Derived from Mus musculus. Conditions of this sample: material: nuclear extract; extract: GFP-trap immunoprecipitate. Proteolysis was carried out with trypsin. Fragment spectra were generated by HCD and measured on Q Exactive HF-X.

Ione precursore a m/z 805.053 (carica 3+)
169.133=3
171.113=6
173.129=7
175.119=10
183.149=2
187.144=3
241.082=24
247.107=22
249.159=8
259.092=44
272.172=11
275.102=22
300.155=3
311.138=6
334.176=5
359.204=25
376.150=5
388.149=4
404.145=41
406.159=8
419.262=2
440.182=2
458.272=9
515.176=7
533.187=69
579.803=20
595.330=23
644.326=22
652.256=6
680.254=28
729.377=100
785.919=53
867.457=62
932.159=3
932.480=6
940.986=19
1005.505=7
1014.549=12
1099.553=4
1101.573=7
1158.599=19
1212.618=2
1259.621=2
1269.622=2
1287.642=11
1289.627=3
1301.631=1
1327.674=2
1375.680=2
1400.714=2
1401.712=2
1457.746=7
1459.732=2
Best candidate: (pyro)-QYEEFYIGLEGSFGSKHVSPR
P(correct): 99%
Not ruled out: n/a
Calculated monoisotopic mass: 2412.1386 Da | Intensity explained: 94% | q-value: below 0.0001 | Protein's organism: Mus musculus | Precursor neutral mass: 2412.137 Da
Fragment matches: [(171.113, "internal-IG"), (175.119, "y1"), (241.082, "internal-EE-18"), (247.107, "a2"), (259.092, "internal-EE"), (272.172, "y2"), (275.102, "b2"), (300.155, "internal-GLE"), (311.138, "internal-FY"), (334.176, "internal-YIG"), (359.204, "y3"), (376.150, "a3"), (388.149, "internal-EEF-18"), (404.145, "b3"), (406.159, "internal-EEF"), (440.182, "internal-EFY"), (458.272, "y4"), (515.176, "b4-18"), (533.187, "b4"), (579.803, "y11^2+"), (595.330, "y5"), (644.326, "y12^2+"), (652.256, "a5"), (680.254, "b5"), (729.377, "y14^2+"), (785.919, "y15^2+"), (867.457, "y16^2+"), (932.480, "y17-17^2+"), (940.986, "y17^2+"), (1005.505, "y18^2+"), (1014.549, "y9"), (1101.573, "y10"), (1158.599, "y11"), (1269.622, "y12-18"), (1287.642, "y12"), (1400.714, "y13"), (1401.712, "y13 iso1"), (1457.746, "y14")]